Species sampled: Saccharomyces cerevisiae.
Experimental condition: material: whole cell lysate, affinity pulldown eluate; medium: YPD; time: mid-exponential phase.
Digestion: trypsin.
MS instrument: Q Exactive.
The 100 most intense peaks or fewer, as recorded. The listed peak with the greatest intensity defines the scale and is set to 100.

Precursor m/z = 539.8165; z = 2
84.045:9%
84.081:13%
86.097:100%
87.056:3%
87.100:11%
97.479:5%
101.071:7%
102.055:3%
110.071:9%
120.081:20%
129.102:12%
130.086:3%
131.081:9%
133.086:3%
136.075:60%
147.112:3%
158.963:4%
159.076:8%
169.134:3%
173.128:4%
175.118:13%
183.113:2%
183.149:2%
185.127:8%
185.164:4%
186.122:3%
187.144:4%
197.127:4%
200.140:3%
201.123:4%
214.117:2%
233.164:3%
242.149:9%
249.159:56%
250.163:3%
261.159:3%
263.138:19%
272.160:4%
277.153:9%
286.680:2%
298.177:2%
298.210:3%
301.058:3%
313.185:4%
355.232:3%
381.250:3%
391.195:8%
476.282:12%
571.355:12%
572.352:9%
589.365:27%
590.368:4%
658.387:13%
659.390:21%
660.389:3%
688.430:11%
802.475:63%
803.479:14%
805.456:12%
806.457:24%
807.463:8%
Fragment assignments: 175.118 = y1, 476.282 = y4, 589.365 = y5, 688.430 = y6, 802.475 = y7, 277.153 = b2, 391.195 = b3, 571.355 = y5-H2O, 249.159 = a2, 173.128 = internal LS-CO, 183.113 = internal LS-H2O, 186.122 = internal NV-CO, 201.123 = internal LS, 214.117 = internal NV, 86.097 = immonium L/I, 87.056 = immonium N, 136.075 = immonium Y, 87.100 = immonium L/I iso1, 250.163 = a2 iso1, 590.368 = y5 iso1, 803.479 = y7 iso1
Sequence: YINVLSITR, probability 0.99
Formula: C49H83N13O14; Calculated mass: 1077.6182 Da; Matched intensity: 60%; Backbone bonds with an ion: 5 of 8; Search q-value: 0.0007; Taxon: Saccharomyces cerevisiae; Residues whose order the peaks leave open: Y1-I2, S6-T8